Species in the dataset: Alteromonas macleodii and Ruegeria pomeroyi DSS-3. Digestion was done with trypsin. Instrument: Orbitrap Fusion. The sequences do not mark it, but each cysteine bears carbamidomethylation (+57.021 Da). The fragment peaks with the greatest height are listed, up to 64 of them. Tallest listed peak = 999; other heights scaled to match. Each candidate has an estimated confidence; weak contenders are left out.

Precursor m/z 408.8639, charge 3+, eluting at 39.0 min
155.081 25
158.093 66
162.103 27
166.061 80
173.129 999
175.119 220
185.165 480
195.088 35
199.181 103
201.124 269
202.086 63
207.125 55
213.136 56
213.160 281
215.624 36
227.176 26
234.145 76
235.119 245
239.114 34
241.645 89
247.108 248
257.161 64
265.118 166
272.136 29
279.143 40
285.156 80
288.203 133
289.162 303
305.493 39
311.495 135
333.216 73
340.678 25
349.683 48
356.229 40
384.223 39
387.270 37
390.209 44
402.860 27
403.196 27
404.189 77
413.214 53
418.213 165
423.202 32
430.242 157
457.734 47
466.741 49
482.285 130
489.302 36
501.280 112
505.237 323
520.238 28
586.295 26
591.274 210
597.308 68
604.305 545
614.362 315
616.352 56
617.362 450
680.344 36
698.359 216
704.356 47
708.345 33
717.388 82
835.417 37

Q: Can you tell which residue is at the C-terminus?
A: Arginine (R)

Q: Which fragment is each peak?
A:
175.119: y1 +R
288.203: y2 +L
213.136: y3++ +H
482.285: y4 +G
241.645: y4++
597.308: y5 +D
698.359: y6 +T
349.683: y6++
835.417: y7 +H
418.213: y7++
279.143: y7+++
466.741: y8++ +P
311.495: y8+++
158.093: y1-NH3
680.344: y6-H2O
340.678: y6-H2O++
457.734: y8-H2O++
265.118: a2
402.860: prec-H2O+++
403.196: prec-H2O+++ isotope

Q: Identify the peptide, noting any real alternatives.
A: EYPHTDGHLR
ID confidence: almost certain